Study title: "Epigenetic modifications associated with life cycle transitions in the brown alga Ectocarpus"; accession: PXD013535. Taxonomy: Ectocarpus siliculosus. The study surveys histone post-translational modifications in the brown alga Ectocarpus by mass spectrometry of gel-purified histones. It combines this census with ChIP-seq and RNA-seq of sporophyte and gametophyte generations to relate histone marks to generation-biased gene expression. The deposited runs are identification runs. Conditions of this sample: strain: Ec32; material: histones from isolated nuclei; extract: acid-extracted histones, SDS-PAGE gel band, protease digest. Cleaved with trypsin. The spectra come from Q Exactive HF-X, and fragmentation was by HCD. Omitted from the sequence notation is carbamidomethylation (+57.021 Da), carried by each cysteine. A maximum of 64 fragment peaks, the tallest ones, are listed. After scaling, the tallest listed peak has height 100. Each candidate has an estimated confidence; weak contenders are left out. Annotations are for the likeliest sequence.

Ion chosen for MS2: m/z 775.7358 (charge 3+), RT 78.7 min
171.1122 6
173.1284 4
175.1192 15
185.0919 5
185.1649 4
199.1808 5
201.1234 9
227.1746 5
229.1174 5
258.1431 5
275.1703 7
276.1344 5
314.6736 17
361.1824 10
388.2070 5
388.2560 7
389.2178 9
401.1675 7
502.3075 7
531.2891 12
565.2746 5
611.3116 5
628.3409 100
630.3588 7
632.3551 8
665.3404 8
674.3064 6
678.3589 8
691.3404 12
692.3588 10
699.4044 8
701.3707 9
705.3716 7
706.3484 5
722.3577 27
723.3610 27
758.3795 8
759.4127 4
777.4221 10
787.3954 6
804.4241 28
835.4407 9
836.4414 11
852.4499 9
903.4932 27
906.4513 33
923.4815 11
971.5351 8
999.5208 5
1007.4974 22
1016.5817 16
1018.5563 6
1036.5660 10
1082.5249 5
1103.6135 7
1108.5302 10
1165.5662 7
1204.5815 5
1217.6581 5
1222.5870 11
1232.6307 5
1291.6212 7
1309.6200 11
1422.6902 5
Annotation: {"int GI": 171.1122, "int LS-CO": 173.1284, "y1": 175.1192, "int LS": 201.1234, "int DL": 229.1174, "int LSG": 258.1431, "y6++": 314.6736, "y3": 361.1824, "y7++": 388.2070, "y5": 531.2891, "y6-NH3": 611.3116, "y6": 628.3409, "b6-NH3": 674.3064, "b6": 691.3404, "b14-H2O++": 701.3707, "y7-NH3": 758.3795, "b7-NH3": 787.3954, "b7": 804.4241, "b8": 903.4932, "y8": 906.4513, "y9": 1007.4974, "b9": 1016.5817, "b10": 1103.6135, "y11": 1165.5662, "y12-H2O": 1204.5815, "b12": 1217.6581, "y12": 1222.5870, "y13-H2O": 1291.6212, "y13": 1309.6200, "y14": 1422.6902}
ID: KDLYGNIVLSGGTTMFPGIGER
Assignment confidence: 0.99
Modifications: none; Formula: C103H165N27O32S; Monoisotopic mass: 2324.1835 Da; Error: +0.9 ppm; Bond coverage: 14 of 21; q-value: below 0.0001; From protein: Actin (ACT1, D7FQK6); Residues: 292-313